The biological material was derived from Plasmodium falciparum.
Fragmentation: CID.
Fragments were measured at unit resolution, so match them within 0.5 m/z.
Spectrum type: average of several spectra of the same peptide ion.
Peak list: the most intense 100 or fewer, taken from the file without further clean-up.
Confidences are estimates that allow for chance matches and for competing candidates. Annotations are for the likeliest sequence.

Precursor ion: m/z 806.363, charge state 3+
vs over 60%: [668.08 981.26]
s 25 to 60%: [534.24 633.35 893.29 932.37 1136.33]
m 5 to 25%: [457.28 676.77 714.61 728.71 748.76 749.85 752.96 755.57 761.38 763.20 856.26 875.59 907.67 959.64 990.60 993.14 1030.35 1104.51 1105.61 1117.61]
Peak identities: 457.28 (b4), 534.24 (y4), 633.35 (y5), 676.77 (y11-18^2), 714.61 (y12^2), 893.29 (b15^2 or b16-98^2), 907.67 (y15^2), 981.26 (y16^2), 990.60 (b8), 1030.35 (y17^2 or b9-17), 1104.51 (y9), 1105.61 (y9 13C), 1136.33 (b19^2)
Top hit: DQNVFEKEGS(ph)VTEQLVEEEK
Probability correct: 0.75
Also possible: DQNVFEKEGSVT(ph)EQLVEEEK (0.10)